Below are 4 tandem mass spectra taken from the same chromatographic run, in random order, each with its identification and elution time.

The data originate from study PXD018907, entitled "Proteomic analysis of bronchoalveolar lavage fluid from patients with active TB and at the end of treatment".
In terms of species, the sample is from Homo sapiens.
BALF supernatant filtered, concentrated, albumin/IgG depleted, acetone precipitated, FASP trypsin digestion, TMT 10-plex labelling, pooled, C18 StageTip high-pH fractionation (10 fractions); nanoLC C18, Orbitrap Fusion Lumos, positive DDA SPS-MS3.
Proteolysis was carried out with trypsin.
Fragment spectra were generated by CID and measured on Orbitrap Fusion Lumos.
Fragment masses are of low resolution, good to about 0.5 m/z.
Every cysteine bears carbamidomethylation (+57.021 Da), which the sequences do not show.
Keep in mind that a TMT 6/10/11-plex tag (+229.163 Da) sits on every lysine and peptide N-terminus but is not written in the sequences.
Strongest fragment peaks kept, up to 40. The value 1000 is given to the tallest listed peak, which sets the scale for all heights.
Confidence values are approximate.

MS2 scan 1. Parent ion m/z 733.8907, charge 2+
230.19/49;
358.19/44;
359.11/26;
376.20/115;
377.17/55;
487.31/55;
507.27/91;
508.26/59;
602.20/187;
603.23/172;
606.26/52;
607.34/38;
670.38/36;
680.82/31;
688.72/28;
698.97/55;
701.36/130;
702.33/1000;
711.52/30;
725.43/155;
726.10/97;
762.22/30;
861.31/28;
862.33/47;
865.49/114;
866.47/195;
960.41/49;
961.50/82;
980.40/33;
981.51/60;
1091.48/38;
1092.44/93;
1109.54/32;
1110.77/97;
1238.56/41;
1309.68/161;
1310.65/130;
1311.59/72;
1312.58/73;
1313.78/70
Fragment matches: y1 (376.20) | y2 (507.27) | y3 (606.26) | y5 (865.49) | y6 (980.40) | y7 (1109.54) | b2 (487.31) | b3 (602.20) | b4 (762.22) | b5 (861.31) | b6 (960.41) | y7-NH3 (1092.44)
Peptide candidates:
* QEDCVVMK (high)
Elution time: 52.0 minutes

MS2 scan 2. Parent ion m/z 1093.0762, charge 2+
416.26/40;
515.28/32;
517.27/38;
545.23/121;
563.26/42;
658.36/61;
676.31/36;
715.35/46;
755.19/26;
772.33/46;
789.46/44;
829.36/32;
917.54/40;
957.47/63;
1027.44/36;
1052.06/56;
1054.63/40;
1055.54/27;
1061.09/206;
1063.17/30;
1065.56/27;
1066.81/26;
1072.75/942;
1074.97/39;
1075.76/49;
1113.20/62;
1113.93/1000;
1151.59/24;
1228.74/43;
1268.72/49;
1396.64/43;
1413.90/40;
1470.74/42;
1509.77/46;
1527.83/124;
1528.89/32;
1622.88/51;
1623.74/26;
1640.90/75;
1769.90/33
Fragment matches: y5 (563.26) | y6 (676.31) | y7 (789.46) | y8 (917.54) | y11 (1228.74) | y14 (1470.74) | y15 (1527.83) | y16 (1640.90) | y17 (1769.90) | b2 (416.26) | b3 (545.23) | b5 (715.35) | b6 (772.33) | b7 (829.36) | b8 (957.47) | b9 (1072.75) | b11 (1268.72) | b12 (1396.64) | b9-H2O (1054.63) | b10-H2O (1151.59) | a3 (517.27) | y15+i (1528.89)
Peptide candidates:
* GEELGGGQDPVQLLSGFPR (high)
Elution time: 94.0 minutes

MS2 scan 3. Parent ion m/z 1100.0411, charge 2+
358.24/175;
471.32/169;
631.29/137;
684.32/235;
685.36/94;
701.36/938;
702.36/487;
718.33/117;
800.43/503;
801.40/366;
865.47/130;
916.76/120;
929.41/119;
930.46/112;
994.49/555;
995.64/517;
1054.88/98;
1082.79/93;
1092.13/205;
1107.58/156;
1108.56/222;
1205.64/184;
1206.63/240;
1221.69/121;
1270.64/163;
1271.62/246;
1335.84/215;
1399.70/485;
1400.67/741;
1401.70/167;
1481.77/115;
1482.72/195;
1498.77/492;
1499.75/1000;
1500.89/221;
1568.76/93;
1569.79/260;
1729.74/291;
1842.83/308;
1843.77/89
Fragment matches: y5 (701.36) | y6 (800.43) | y7 (929.41) | y9 (1205.64) | y11 (1481.77) | y12 (1568.76) | b1 (358.24) | b2 (471.32) | b3 (631.29) | b4 (718.33) | b5 (865.47) | b6 (994.49) | b7 (1107.58) | b8 (1270.64) | b9 (1399.70) | b10 (1498.77) | y5-NH3 (684.32) | y5-NH3+i (685.36) | y5+i (702.36)
Peptide candidates:
* QLCSFEIYEVPWENR (high)
Elution time: 95.9 minutes

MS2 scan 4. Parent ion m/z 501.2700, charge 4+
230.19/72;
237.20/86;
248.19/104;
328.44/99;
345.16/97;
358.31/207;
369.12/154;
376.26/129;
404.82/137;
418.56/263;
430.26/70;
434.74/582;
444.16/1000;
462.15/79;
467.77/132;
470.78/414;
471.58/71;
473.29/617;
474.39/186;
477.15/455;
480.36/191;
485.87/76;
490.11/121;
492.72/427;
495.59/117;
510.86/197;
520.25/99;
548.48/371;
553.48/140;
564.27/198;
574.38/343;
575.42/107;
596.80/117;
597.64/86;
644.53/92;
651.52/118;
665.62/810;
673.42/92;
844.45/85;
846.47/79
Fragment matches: y1 (376.26) | y2 (473.29) | y2^2 (237.20) | y3 (574.38) | y4 (673.42) | y8^2 (564.27) | y9^2 (644.53) | y9^3 (430.26) | y12^3 (553.48) | b1 (345.16) | b7^2 (548.48) | b8^2 (596.80) | b9^2 (665.62) | b9^3 (444.16) | b10^3 (477.15) | b11^3 (510.86) | b4^2 or y1-H2O (358.31) | y2+i (474.39) | y3+i (575.42)
Peptide candidates:
* DRVDCGYPHVTPK (high)
Elution time: 43.8 minutes